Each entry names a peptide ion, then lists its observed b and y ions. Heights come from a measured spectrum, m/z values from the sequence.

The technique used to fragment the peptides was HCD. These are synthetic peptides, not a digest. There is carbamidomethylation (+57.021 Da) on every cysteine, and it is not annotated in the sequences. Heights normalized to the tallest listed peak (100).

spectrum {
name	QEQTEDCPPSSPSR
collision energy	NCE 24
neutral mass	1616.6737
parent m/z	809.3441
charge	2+
m/e	Height	ion
175.119	2	y(1)
258.108	12	b(2)
359.204	35	y(3)
386.167	10	b(3)
446.236	17	y(4)
487.215	4	b(4)
533.268	2	y(5)
616.257	6	b(5)
630.321	17	y(6)
680.794	13	y(12)^2
727.373	100	y(7)
731.284	13	b(6)
745.315	2	y(13)^2
887.404	27	y(8)
891.315	12	b(7)
1002.431	33	y(9)
1131.474	15	y(10)
1172.452	2	b(10)
1232.521	19	y(11)
1259.484	4	b(11)
1360.580	8	y(12)
}

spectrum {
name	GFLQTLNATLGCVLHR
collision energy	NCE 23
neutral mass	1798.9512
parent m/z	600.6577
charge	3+
m/e	Height	ion
175.119	4	y(1)
205.097	34	b(2)
312.178	3	y(2)
318.181	24	b(3)
425.262	3	y(3)
427.737	2	y(7)^2
446.240	6	b(4)
478.261	3	y(8)^2
513.779	4	y(9)^2
547.287	5	b(5)
570.801	19	y(10)^2
627.343	29	y(11)^2
660.372	2	b(6)
677.867	99	y(12)^2
684.361	3	y(5)
741.382	21	y(6)
741.896	100	y(13)^2
798.438	58	y(14)^2
854.466	4	y(7)
955.514	3	y(8)
1026.551	2	y(9)
}

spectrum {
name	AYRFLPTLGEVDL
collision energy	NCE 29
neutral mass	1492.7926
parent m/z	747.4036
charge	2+
m/e	Height	ion
132.102	11	y(1)
247.129	51	y(2)
346.197	15	y(3)
374.711	2	b(6)^2
391.209	12	b(3)
425.235	4	b(7)^2
475.240	1	y(4)
481.777	11	b(8)^2
510.287	37	b(9)^2
532.261	3	y(5)
538.277	10	b(4)
574.809	26	b(10)^2
645.345	4	y(6)
651.361	100	b(5)
681.856	2	b(12)^2
748.414	3	b(6)
843.446	20	y(8)
849.462	24	b(7)
962.546	38	b(8)
1019.567	24	b(9)
1148.610	80	b(10)
1247.678	17	b(11)
1362.705	10	b(12)
}